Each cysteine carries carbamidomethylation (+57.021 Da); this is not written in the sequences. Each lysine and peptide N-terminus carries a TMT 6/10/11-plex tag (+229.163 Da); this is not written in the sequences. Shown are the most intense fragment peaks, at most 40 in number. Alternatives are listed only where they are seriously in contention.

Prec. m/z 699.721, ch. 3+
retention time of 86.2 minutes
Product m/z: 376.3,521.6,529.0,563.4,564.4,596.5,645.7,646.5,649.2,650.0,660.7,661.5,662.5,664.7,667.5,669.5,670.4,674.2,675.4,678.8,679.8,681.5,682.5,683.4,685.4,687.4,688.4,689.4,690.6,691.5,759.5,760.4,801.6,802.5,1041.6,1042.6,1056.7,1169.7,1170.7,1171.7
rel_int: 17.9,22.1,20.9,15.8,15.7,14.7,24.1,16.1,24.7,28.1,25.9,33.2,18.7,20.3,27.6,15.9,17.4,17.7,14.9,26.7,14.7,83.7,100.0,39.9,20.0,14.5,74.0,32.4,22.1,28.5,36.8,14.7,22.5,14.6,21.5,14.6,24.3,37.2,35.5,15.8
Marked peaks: y5+ (563.4), y7+ (759.5), y10+ (1056.7), y10++ (529.0), b5+ (688.4), b8+ (1041.6), b5+ 13C (689.4), y7+ 13C (760.4), b8+ 13C (1042.6)
Top candidate: AGAMQPQQPSLPVPPPPR
Estimated probability: 90%
Alternative assignments: none in contention
Modified residues: only the fixed ones | Backbone bonds with an ion: 4 of 17 | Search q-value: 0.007 | Protein's organism: Homo sapiens

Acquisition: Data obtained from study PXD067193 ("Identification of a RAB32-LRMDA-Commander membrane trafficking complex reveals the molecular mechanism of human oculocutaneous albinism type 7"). The sample derives from Homo sapiens. The sample: material: GFP-trap pulldown from cultured cells; treatment: GFP-trap pull-down; method: TMT 10plex, high-pH fractionated, SPS-MS3, Proteome Discoverer result file. The protease here was trypsin. Fragmentation method: CID. The fragment scans are low resolution (about ±0.5 m/z).